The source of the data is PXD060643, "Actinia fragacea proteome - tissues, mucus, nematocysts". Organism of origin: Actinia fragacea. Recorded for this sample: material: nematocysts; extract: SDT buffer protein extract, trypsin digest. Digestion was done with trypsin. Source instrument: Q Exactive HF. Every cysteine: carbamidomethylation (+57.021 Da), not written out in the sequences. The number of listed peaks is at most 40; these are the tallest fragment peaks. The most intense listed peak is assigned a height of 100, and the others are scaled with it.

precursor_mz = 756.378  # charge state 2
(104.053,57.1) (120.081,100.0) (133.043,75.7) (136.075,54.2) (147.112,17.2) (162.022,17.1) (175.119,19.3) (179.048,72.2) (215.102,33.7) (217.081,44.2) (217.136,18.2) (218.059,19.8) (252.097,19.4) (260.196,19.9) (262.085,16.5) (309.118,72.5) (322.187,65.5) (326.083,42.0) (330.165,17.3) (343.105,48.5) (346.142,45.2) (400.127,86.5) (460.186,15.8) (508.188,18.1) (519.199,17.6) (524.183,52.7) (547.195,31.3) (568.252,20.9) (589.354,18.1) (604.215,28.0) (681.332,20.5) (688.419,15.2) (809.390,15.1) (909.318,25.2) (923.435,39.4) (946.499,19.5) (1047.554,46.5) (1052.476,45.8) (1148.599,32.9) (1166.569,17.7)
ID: TDFTTEEVTDLLK
Estimated confidence: confident
Intensity explained: 26%
Cleavages seen: 8 of 12
Protein match: Protein OS-9-like (LOC116299184, A0A6P8I8W2)
Residues: 86-98
Ion assignments: 120.08 is imm. F; 147.11 is y1; 217.08 is b2; 260.20 is y2; 330.17 is internal EVT; 346.14 is b3-H2O; 589.35 is y5; 688.42 is y6; 946.50 is y8; 1047.55 is y9; 1148.60 is y10